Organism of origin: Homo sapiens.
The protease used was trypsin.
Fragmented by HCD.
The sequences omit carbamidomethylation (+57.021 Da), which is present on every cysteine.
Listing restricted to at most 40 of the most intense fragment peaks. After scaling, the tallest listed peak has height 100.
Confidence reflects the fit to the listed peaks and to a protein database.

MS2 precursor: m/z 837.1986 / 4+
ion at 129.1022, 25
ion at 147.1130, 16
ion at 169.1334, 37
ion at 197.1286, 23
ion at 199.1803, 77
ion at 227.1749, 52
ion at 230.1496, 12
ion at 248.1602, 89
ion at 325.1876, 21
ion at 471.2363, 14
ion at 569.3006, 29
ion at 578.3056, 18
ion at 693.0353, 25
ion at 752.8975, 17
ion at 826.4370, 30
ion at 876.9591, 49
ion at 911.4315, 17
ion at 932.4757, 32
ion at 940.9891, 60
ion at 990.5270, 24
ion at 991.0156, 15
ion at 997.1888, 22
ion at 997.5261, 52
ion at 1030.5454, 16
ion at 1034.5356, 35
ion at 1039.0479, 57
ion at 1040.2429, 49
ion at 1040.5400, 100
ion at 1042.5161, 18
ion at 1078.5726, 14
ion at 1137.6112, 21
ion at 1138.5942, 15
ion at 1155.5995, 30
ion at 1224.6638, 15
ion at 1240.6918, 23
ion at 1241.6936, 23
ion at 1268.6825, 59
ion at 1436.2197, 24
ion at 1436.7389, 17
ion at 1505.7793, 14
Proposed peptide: LLEGEENRITIPVQTFSNLQIRETSLDTK at M+1
Match confidence: 90%
Next best: n/a
Mods: none; Share of listed intensity explained: 71%; Backbone bonds with an ion: 12 of 28; Species: Homo sapiens; Residues whose order the peaks leave open: G4-R8, I9-T10, S17-D27
Explained peaks:
ion at 129.1022, 25 y1-H2O
ion at 147.1130, 16 y1
ion at 169.1334, 37 internal PV-CO
ion at 197.1286, 23 internal PV
ion at 199.1803, 77 a2
ion at 227.1749, 52 b2
ion at 230.1496, 12 y2-H2O
ion at 248.1602, 89 y2
ion at 325.1876, 21 internal PVQ
ion at 471.2363, 14 b8(2+)
ion at 569.3006, 29 b10-H2O(2+)
ion at 578.3056, 18 b10(2+)
ion at 693.0353, 25 y18(3+)
ion at 752.8975, 17 y13(2+)
ion at 826.4370, 30 y14(2+)
ion at 876.9591, 49 y15(2+)
ion at 911.4315, 17 unknown
ion at 932.4757, 32 y8-NH3
ion at 940.9891, 60 y16(2+)
ion at 990.5270, 24 y17(2+)
ion at 991.0156, 15 unknown
ion at 997.1888, 22 y26(3+)
ion at 997.5261, 52 y26(3+) M+1
ion at 1030.5454, 16 unknown
ion at 1034.5356, 35 unknown
ion at 1039.0479, 57 y18(2+)
ion at 1040.2429, 49 unknown
ion at 1040.5400, 100 unknown
ion at 1042.5161, 18 unknown
ion at 1078.5726, 14 unknown
ion at 1137.6112, 21 unknown
ion at 1138.5942, 15 unknown
ion at 1155.5995, 30 b10
ion at 1224.6638, 15 unknown
ion at 1240.6918, 23 a11
ion at 1241.6936, 23 a11 M+1
ion at 1268.6825, 59 b11
ion at 1436.2197, 24 unknown
ion at 1436.7389, 17 unknown
ion at 1505.7793, 14 unknown